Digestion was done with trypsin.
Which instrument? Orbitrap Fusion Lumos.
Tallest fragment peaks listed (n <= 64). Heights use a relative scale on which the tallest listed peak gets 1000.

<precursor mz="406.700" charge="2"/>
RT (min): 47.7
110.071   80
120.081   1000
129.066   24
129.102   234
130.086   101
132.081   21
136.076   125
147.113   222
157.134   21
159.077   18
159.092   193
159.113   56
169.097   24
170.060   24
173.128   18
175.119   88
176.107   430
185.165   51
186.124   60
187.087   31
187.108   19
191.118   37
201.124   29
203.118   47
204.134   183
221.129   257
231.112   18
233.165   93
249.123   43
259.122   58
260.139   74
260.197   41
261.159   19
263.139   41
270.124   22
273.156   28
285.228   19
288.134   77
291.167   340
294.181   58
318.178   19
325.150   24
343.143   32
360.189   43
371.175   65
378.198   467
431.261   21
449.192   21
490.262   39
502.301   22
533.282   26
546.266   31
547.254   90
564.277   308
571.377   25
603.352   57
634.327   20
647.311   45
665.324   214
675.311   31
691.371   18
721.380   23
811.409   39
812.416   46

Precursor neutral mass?
811.385 Da [(m/z − 1.00728) × 2].

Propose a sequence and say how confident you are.
FTWSSGK - 99%

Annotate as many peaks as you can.
120.081 imm. F, 129.102 y1-H2O, 130.086 y1-NH3, 147.113 y1, 159.092 imm. W, 186.124 y2-H2O, 187.108 y2-NH3, 204.134 y2, 221.129 a2, 231.112 b2-H2O, 249.123 b2, 260.139 internal TW-CO, 270.124 internal TW-H2O, 273.156 y3-H2O, 288.134 internal TW, 291.167 y3, 360.189 y4-H2O, 378.198 y4, 546.266 y5-H2O, 547.254 y5-NH3, 564.277 y5, 647.311 y6-H2O, 665.324 y6

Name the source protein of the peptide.
Calreticulin (g.21893, A0A1B6H4I9, Cuerna arida), residues 97 to 103.

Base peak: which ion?
m/z 120.081 corresponds to imm. F, i.e. the immonium ion of phenylalanine.

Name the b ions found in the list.
b2.